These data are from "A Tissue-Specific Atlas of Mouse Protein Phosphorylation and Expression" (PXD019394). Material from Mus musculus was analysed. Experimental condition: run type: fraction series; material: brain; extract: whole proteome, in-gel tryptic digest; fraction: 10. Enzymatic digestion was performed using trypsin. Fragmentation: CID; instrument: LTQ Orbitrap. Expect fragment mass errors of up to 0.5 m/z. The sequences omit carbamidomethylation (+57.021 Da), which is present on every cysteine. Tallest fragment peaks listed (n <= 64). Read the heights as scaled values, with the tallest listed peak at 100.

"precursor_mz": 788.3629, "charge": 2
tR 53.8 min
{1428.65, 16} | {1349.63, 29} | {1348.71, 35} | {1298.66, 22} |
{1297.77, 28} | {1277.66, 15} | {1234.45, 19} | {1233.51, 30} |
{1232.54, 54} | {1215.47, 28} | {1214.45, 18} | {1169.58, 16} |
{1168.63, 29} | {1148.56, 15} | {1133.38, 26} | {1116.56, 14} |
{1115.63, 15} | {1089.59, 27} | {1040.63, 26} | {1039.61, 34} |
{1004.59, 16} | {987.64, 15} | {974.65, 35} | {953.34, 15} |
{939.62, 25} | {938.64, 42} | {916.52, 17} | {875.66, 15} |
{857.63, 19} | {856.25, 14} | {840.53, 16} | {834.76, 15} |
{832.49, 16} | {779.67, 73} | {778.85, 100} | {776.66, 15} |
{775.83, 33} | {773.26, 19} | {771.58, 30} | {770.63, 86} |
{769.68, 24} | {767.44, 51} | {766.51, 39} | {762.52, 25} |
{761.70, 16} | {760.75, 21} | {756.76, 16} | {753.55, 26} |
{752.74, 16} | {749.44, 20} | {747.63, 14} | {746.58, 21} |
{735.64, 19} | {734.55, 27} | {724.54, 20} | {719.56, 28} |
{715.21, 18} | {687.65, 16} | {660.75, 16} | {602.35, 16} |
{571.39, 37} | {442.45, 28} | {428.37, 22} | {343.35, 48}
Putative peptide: YNEETFGYEVPVK picked at isotope +1
Probability: 0.90
PTMs: none
Cleavages seen: 9 of 12
Source protein: Malectin (Mlec, Q6ZQI3)
Protein positions: 103-115
Protein's organism: Mus musculus
Neutral mass: 1574.711 Da (M+1 peak)
Residues the ladder does not order: Y1-N2, F6-G7, P11-V12
Interpreted peaks:
343.35 y3
442.45 y4
571.39 y5
734.55 y6
938.64 y8
1039.61 y9
1168.63 y10
1297.77 y11
1004.59 b8
1232.54 b10
1428.65 b12
1115.63 b9-H2O
778.85 precursor-H2O 2+
939.62 y8 isotope
1040.63 y9 isotope
1169.58 y10 isotope
1233.51 b10 isotope
1298.66 y11 isotope